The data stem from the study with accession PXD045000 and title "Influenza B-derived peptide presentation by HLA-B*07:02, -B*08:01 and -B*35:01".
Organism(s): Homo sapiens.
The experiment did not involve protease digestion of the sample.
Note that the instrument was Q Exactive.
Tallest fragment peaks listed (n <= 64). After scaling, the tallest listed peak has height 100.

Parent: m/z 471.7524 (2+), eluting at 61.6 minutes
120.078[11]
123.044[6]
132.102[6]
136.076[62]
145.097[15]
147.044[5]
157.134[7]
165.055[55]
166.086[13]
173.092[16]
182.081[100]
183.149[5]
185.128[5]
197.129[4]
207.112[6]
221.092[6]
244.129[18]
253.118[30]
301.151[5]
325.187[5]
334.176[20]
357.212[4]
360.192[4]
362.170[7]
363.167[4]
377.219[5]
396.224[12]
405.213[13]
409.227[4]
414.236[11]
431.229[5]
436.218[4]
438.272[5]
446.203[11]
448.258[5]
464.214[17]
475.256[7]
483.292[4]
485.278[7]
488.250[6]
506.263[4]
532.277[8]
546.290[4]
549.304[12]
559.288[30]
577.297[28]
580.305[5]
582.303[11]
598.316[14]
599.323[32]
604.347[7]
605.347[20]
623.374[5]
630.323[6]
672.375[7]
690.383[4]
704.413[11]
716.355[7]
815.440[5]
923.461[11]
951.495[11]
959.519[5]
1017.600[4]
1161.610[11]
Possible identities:
#1 TAAIGYLAY (0.99)
Precursor mass error: +4.7 ppm; Explained intensity: 50%; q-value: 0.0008; Taxon: Homo sapiens; Neutral mass: 941.490 Da; Residues whose order the peaks leave open: T1-A2
Peak assignments:
Y immonium 136.08
a2 145.10
internal AI-CO 157.13
b2 173.09
y1 182.08
internal AI 185.13
internal GY 221.09
b3 244.13
y2 253.12
internal IGY 334.18
b4 357.21
b5-H2O 396.22
internal AIGY 405.21
b5 414.24
a6 549.30
b6-H2O 559.29
b6 577.30
b7-H2O 672.38
b7 690.38